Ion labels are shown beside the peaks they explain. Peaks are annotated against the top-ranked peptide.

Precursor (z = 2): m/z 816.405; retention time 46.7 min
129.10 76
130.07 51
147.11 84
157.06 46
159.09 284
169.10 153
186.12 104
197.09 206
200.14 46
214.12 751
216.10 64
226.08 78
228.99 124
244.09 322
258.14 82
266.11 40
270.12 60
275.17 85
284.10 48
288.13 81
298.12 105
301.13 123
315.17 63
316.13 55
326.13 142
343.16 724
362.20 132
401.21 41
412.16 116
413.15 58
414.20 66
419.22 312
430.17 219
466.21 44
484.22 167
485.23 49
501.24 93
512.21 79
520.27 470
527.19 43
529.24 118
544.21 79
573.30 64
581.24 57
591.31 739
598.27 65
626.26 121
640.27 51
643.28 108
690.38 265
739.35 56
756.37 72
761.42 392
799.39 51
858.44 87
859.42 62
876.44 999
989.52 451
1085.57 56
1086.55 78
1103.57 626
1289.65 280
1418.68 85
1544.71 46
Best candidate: no peptide assigned
Measured neutral mass: 1630.795 Da

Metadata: Experimental condition: organism: Metallosphaera javensis; material: whole cells; treatment: none (host monoculture). The digest was prepared with trypsin. Instrument: Orbitrap Exploris 480 (fragmentation by HCD).